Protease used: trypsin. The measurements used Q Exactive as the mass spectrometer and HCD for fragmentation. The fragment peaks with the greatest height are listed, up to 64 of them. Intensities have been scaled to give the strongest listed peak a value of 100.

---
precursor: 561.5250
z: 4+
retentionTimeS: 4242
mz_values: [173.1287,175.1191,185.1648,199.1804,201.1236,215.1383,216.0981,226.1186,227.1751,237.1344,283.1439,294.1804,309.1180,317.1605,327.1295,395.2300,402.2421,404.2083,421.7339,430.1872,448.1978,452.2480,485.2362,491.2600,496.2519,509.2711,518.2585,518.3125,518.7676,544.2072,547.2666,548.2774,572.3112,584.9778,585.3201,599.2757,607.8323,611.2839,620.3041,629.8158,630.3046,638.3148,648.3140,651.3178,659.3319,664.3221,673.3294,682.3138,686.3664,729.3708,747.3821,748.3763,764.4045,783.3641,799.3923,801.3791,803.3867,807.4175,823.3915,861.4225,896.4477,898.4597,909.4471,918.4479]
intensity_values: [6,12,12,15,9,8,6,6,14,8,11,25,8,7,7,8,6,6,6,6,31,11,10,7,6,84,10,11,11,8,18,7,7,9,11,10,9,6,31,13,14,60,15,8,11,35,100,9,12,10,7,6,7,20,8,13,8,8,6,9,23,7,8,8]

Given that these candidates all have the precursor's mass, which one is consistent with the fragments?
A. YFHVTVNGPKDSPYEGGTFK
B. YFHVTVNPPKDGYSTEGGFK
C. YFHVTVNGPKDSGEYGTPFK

A, namely YFHVTVNGPKDSPYEGGTFK.

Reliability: secure, 99%
Fragment annotation: 673.3294 b12 2+; 509.2711 y5; 638.3148 y6; 664.3221 b12-H2O 2+; 448.1978 b3; 620.3041 y6-H2O; 294.1804 y2; 783.3641 y7-H2O; 547.2666 b4; 648.3140 b5; 630.3046 b5-H2O; 629.8158 b11 2+; 801.3791 y7; 452.2480 y4; 283.1439 a2; 729.3708 b6-H2O; 201.1236 VT internal; 861.4225 b7; 395.2300 y3; 918.4479 b8; 237.1344 HV internal; 803.3867 b14 2+; 747.3821 b6; 491.2600 y5-H2O; 173.1287 VT-CO internal; 430.1872 b3-H2O; 216.0981 GGT internal